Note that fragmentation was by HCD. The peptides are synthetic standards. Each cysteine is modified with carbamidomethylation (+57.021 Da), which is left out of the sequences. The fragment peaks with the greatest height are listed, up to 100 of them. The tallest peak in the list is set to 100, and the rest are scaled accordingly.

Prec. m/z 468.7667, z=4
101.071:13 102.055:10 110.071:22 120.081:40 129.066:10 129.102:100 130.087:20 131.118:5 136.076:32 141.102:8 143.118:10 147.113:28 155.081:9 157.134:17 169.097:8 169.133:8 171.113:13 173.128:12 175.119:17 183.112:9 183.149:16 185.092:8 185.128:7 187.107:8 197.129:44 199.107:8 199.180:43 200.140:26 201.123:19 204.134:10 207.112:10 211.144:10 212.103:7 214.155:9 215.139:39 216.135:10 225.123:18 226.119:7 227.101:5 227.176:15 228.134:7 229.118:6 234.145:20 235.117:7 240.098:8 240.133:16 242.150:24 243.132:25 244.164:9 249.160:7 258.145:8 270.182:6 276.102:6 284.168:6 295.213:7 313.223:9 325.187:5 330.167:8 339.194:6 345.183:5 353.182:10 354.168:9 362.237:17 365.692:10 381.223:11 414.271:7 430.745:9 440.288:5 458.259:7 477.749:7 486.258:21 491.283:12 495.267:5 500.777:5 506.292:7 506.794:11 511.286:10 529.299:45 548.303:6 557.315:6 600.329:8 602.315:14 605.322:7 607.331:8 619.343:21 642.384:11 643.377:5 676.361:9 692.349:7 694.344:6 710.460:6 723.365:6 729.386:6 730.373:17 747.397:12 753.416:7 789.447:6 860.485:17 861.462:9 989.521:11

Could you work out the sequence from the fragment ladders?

The precursor ion (m/z 468.7667, charge 4+) has a neutral mass of 1871.038 Da.

With water plus a proton (19.018) as the starting point, the y ladder from the C-terminus reads:
y1 147.113: +128.095 = K
y2 234.145: +87.032 = S
y3 362.237: +128.092 = K
y4 491.283: +129.046 = E
y5 619.343: +128.060 = Q
y6 747.397: +128.054 = Q
y7 860.485: +113.088 = L/I
y8 989.521: +129.036 = E
Subtract the last y ion from the whole peptide (MH+): 882.52 = unidentified residues

b series from the N-terminal end, starting value H+ (1.007):
b2 200.140: +199.133 = a gap that fits A + K (order open)
b3 313.223: +113.083 = L/I
b4 414.271: +101.048 = T
b5 529.299: +115.028 = D
b6 642.384: +113.085 = L/I

b 642.384 plus y 989.521 differs from the neutral mass plus two protons by 241.15 = a gap that fits L/I + Q (order open)

That gives [199.133]LTDL[241.15]ELQQEKSK; these steps do not settle the rest. L = Leu or Ile.

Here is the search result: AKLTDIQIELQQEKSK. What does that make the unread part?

- AK: calculated 199.132, observed 199.133
- QI: calculated 241.143, observed 241.15
Its calculated mass is 1871.036 Da, and the precursor gives 1871.038.

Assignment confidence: 0.99
Fragment ions:
101.07 imm Q
102.06 imm E
129.10 y1-H2O+
130.09 y1-NH3+
147.11 y1+
183.11 b2-NH3+
200.14 b2+
216.14 y2-H2O+
234.15 y2+
295.21 b3-H2O+
313.22 b3+
330.17 int(LTD)
362.24 y3+
365.69 y6-NH3++
414.27 b4+
430.75 y7++
458.26 int(KLTD)
486.26 y8-H2O++
491.28 y4+
495.27 y8++
511.29 b5-H2O+
529.30 b5+
602.32 y5-NH3+
607.33 y10-NH3++
619.34 y5+
642.38 b6+
729.39 y6-H2O+
730.37 y6-NH3+
747.40 y6+
753.42 b7-NH3+
860.49 y7+
989.52 y8+